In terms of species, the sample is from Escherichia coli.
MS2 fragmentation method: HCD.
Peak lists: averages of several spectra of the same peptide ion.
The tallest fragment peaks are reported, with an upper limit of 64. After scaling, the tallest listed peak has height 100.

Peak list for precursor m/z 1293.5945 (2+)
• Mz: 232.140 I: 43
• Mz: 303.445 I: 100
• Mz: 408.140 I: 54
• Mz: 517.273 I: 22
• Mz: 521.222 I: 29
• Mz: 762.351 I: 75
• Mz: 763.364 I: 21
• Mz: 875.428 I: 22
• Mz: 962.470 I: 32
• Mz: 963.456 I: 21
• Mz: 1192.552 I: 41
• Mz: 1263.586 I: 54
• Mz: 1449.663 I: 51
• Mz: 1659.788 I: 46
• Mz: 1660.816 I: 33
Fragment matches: 232.140 y2 +GR, 517.273 y5 +GLD, 762.351 y8 +GGM, 875.428 y9 +I, 962.470 y10 +S, 1192.552 y12 +TE, 1263.586 y13 +A, 1449.663 y14 +W, 1659.788 y16 +PI, 408.140 b3 +YDE, 521.222 b4 +L, 763.364 y8 iso1, 1660.816 y16 iso1
Suggested sequence: YDELFSGDPIWATESIGGMGLDGR (strong, 90%)
PTMs: none
Molecular formula: C114H168N28O39S
Residues the ladder does not order: Y1-E3, F5-D8, P9-I10, T13-E14, G17-M19, G20-D22, G23-R24